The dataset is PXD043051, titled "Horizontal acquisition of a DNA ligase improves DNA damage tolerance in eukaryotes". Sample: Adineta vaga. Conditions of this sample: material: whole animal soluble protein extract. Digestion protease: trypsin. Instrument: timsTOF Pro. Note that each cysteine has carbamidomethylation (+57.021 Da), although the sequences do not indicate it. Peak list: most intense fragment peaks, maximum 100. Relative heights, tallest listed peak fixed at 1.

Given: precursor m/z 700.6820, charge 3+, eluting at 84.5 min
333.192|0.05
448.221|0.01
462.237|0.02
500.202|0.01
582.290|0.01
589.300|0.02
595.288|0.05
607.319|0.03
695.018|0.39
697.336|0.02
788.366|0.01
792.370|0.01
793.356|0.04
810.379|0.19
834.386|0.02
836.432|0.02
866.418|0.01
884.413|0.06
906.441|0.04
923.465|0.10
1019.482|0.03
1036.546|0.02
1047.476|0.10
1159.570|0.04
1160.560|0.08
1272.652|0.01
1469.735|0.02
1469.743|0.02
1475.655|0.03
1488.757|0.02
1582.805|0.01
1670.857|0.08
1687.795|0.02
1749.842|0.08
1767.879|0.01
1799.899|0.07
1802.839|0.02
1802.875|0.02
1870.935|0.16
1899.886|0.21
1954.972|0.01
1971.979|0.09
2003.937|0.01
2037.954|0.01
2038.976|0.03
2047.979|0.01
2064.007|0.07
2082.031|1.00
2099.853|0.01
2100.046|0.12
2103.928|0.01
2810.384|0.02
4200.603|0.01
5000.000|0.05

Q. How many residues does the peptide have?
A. 17 amino acid residues.

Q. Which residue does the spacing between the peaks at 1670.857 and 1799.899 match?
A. Peak-to-peak difference 129.042; matches glutamate (E), residue mass 129.043.

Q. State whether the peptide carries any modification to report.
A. No, there is none to report.

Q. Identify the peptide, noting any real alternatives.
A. QTAESVREYLINTFDWK
Confidence: 0.99
Could also be: -

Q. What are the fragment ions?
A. 810.379 y6, 1870.935 y15, 2100.046 p, 1047.476 b9-NH3, 923.465 y7, 1971.979 y16, 1160.560 b10-NH3, 1670.857 y13, 1749.842 b15-H2O, 1799.899 y14, 884.413 b8-NH3, 333.192 y2, 595.288 y4, 793.356 y6-NH3, 906.441 y7-NH3, 1159.570 b10-H2O, 1036.546 y8, 462.237 y7²⁺, 589.300 b10²⁺, 448.221 y3, 1954.972 y16-NH3, 792.370 y6-H2O, 1272.652 b11-H2O, 500.202 b5-NH3